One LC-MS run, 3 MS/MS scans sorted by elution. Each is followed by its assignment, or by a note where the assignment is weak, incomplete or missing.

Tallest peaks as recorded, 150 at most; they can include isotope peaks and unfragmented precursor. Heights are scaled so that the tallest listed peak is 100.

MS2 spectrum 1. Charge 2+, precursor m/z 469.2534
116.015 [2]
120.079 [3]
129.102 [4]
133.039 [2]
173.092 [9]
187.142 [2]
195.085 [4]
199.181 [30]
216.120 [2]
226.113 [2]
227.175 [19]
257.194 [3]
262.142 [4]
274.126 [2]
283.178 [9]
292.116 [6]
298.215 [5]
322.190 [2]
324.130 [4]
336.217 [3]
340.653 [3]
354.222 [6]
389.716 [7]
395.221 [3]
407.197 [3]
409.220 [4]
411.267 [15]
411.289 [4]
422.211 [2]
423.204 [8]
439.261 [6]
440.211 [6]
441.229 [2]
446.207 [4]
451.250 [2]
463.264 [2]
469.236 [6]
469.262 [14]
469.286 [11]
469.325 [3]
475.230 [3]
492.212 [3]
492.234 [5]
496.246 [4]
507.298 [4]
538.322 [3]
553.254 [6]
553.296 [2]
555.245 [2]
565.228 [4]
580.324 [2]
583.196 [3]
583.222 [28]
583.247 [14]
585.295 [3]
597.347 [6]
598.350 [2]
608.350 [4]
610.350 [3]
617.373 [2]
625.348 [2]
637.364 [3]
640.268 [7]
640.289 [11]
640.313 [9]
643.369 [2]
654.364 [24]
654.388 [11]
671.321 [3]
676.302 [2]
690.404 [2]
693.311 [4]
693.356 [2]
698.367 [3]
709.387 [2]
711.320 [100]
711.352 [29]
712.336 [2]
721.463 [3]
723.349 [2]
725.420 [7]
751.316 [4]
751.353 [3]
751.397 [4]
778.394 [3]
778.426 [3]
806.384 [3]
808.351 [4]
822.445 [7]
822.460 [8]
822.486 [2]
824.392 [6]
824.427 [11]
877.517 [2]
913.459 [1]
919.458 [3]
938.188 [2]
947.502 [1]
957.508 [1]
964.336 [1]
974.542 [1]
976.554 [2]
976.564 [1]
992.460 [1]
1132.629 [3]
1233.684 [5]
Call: LLASGSFDK, medium
Ion assignments:
120.079,Imm-F
129.102,y1-H2O
199.181,a2
227.175,b2
262.142,y2
298.215,b3
496.246,y4
553.254,y5
640.289,y6
693.311,y7-H2O
711.320,y7
824.427,y8

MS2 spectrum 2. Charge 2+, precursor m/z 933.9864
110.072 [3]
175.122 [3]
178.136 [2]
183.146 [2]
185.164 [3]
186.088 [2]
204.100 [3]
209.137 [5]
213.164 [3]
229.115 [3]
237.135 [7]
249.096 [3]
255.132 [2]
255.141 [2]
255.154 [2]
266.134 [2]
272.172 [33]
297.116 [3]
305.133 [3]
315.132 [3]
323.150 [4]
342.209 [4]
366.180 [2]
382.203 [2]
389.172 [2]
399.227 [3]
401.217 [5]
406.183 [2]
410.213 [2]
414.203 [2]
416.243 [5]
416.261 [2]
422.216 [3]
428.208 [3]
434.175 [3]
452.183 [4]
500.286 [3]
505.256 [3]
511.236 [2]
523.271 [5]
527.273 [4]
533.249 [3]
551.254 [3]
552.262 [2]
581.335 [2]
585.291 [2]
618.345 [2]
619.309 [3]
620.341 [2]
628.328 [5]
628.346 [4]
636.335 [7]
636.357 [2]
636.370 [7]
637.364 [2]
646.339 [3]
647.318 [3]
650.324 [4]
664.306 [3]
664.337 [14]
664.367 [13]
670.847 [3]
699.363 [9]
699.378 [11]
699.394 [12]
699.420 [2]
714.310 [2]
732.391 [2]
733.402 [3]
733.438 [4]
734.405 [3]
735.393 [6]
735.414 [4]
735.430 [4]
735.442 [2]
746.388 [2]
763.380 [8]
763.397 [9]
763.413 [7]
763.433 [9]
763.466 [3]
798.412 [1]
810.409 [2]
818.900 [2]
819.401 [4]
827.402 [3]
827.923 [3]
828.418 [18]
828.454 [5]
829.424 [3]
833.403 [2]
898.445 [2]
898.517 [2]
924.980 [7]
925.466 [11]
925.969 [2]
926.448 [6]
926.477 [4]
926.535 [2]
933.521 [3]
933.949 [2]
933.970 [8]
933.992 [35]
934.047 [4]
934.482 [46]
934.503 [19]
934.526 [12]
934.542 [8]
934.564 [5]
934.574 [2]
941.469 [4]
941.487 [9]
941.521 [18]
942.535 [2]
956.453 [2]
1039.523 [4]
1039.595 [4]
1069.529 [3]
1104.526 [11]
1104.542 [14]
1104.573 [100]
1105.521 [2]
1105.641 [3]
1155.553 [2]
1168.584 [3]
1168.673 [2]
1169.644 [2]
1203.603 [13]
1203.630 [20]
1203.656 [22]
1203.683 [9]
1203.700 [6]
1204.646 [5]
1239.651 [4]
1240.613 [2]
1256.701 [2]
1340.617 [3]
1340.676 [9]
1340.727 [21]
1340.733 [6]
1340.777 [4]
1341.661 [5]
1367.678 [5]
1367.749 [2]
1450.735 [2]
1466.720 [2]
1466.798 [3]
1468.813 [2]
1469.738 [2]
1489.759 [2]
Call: LVEGQHVYLEAQVEPR, high
Ion assignments:
110.072,Imm-H
175.122,y1
185.164,a2
186.088,int(GQ)
213.164,b2
237.135,int(HV)
255.141,y2-NH3
272.172,y2
315.132,int(EGQ)
323.150,int(GQH)
342.209,b3
399.227,b4
401.217,y3
414.203,int(VEGQ)
422.216,int(GQHV)
500.286,y4
527.273,b5
628.346,y5
646.339,b6-H2O
647.318,b6-NH3
664.337,b6
670.847,y11^2
699.378,y6
735.414,a7
746.388,b7-NH3
763.397,y13^2
763.413,b7
798.412,b14^2
810.409,y7-H2O
818.900,y14-H2O^2
819.401,y14-NH3^2
827.923,y14^2
828.418,y7
829.424,y7 13C
924.980,parent-H2O^2
925.466,parent-NH3^2
925.969,parent-NH3^2 13C
933.992,parent^2
941.521,y8
1104.573,y9
1168.584,b10
1203.630,y10
1239.651,b11
1340.676,y11
1367.678,b12
1450.735,y12-H2O
1466.798,b13

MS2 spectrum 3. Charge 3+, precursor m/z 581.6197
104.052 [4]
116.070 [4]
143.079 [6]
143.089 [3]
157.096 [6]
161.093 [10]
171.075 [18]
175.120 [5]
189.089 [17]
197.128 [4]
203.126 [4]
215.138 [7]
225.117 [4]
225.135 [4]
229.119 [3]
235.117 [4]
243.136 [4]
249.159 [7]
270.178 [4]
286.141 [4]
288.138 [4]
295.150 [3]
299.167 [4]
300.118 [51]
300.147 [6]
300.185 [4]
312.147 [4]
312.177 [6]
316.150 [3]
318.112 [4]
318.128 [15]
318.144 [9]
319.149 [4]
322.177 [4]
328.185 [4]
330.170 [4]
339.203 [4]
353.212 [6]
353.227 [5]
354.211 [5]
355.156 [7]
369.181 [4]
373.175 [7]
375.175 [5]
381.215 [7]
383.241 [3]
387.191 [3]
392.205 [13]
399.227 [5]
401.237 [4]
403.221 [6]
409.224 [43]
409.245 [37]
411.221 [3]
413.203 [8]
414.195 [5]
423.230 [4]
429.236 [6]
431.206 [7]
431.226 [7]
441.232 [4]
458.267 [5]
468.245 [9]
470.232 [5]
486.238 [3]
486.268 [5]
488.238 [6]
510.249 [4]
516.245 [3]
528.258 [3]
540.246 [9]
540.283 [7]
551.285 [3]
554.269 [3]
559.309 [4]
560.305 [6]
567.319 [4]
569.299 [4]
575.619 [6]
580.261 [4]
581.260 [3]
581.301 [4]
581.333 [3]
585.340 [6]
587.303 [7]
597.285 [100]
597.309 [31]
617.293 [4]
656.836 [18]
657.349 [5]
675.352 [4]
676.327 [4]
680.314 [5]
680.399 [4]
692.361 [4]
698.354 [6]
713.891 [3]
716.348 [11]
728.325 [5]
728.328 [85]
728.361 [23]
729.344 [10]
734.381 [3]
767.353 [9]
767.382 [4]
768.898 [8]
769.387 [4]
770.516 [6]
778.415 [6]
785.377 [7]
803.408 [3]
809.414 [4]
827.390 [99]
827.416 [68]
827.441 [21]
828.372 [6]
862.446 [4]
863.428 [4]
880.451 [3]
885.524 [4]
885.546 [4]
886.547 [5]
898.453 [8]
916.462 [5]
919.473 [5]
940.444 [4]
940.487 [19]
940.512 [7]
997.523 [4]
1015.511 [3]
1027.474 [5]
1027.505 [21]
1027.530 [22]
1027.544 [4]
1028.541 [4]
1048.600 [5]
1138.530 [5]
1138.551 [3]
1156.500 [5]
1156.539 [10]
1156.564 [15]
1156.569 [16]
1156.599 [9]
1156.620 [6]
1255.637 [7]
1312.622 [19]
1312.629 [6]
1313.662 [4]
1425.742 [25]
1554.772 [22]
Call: STELGVESIVMGMPHR, high
Ion assignments:
104.052,Imm-M
157.096,int(GV)
161.093,a2
171.075,b2-H2O
175.120,y1
189.089,b2
215.138,int(EL-CO)
229.119,int(VE)
235.117,int(PH)
243.136,int(EL)
286.141,int(GVE)
288.138,int(VMG)
295.150,y2-NH3
300.118,b3-H2O
312.177,y2
316.150,int(VES)
318.128,b3
392.205,y3-NH3
399.227,int(ELGV)
403.221,a4
409.224,y3
413.203,b4-H2O
429.236,int(VESI)
431.206,b4
470.232,b5-H2O
488.238,b5
559.309,a6
569.299,b6-H2O
575.619,parent-H2O^3
587.303,b6
597.285,y5
656.836,y12^2
716.348,b7
728.328,y6
768.898,y14-H2O^2
769.387,y14-NH3^2
785.377,b8-H2O
827.390,y7
898.453,b9-H2O
916.462,b9
940.487,y8
997.523,b10-H2O
1015.511,b10
1027.530,y9
1028.541,y9 13C
1138.530,y10-H2O
1156.564,y10
1255.637,y11
1312.629,y12
1425.742,y13
1554.772,y14

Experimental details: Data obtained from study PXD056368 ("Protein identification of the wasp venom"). Conditions of this sample: organism: Vespa mandarinia; material: venom sac (female wasp); extract: acetone-precipitated protein, SDS-PAGE in-gel tryptic digest. Enzyme used for proteolysis: trypsin. Tandem mass spectra were obtained on TripleTOF 5600+.